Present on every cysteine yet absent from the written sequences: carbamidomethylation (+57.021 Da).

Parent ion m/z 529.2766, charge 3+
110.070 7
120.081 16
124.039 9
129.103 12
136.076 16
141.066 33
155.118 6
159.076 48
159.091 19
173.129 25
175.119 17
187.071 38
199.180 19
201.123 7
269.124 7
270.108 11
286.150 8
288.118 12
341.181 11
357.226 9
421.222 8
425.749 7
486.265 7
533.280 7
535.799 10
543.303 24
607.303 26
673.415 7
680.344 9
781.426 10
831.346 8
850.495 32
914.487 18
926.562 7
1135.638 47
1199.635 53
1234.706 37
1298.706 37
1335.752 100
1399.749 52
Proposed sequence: GETVERPPIWVM[+15.9949]R
ID confidence: 99%
Modifications: oxidation on M12
Formula: C70H112N20O20S
Intensity explained: 77%
Backbone bonds with an ion: 8 of 12
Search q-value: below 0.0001
Protein: Uroporphyrinogen decarboxylase (SMACR_04821, A0A8S8ZYJ6)
Protein's organism: Sordaria macrospora
Fragment matches: 159.076: a2; 159.091: W immonium; 173.129: int(TV-CO); 175.119: y1; 187.071: b2; 201.123: int(TV); 270.108: b3-H2O; 286.150: int(ER); 288.118: b3; 357.226: y3-CH4SO; 421.222: y3; 486.265: int(TVER); 535.799: y8^2; 543.303: y4-CH4SO; 607.303: y4; 850.495: y7-CH4SO; 914.487: y7; 1135.638: y9-CH4SO; 1199.635: y9; 1234.706: y10-CH4SO; 1298.706: y10; 1335.752: y11-CH4SO; 1399.749: y11

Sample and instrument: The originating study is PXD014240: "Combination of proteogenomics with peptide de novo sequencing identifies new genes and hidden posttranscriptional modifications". Sample source (organism): Sordaria macrospora. Experimental condition: strain: R19027 (wild type); genotype: wild type; genome: PRJNA391581; material: mycelium; time: 7 days; medium: BMM liquid medium; method: trypsin digestion, pH 8. Peptides were produced with trypsin as the protease.